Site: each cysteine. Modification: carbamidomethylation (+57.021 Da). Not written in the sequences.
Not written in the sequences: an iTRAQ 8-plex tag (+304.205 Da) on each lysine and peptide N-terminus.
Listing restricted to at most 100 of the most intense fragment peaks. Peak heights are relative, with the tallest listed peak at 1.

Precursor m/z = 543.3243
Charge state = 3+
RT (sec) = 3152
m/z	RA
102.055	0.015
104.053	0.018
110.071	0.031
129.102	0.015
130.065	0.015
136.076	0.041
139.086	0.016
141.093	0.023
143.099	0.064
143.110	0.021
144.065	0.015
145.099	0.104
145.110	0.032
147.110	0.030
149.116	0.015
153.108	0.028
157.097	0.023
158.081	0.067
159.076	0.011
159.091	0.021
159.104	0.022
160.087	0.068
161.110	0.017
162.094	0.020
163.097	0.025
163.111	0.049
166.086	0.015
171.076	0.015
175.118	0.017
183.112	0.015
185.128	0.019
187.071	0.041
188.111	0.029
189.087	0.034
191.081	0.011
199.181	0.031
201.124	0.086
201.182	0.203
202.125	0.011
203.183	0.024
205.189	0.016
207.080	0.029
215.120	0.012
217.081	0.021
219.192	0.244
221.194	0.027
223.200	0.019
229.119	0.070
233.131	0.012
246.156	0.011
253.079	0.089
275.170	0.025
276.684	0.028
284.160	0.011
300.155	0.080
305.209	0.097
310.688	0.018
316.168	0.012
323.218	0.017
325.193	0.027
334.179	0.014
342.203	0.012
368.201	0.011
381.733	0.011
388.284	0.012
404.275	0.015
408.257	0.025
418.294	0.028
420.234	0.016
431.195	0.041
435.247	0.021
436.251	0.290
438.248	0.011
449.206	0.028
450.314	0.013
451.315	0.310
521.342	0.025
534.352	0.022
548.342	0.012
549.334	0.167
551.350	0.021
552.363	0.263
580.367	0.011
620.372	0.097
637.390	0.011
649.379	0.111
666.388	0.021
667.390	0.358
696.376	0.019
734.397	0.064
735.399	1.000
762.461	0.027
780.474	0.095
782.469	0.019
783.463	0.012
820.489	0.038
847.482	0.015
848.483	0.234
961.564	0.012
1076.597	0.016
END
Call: MLADIIDTK
How sure: 99%
Modified residues: only the fixed ones; Formula: C58[13C]14H126N16[15N]2O21S; Calculated monoisotopic mass: 1626.9476 Da; Share of listed intensity explained: 64%; Measured neutral mass: 1626.951 Da; Residues whose order the peaks leave open: none
Peak identities:
mz,ion
735.40,b4
667.39,y3
451.32,y1
436.25,b1
552.36,y2
848.48,b5
549.33,b2
649.38,y3-H2O
305.21,cleaved tag
620.37,b3
780.47,y4
201.12,int DI-CO
300.16,int LAD
229.12,int DI
187.07,int AD
820.49,a5
189.09,int DT-CO
276.68,y2++
325.19,y3-H2O++
762.46,y4-H2O
521.34,a2
408.26,a1
534.35,y2-H2O
217.08,int DT
185.13,int LA
104.05,M immonium
1076.60,b7
342.20,int DII
961.56,b6
202.13,int DI-CO iso1
159.08,int AD-CO
381.73,y4-H2O++

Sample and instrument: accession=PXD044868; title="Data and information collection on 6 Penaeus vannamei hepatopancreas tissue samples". The specimen is from Penaeus vannamei. Sample conditions: material: hepatopancreas; treatment: white spot syndrome virus infection; time: 12 h post infection. Proteolysis was carried out with trypsin. The instrument in this experiment was Q Exactive HF.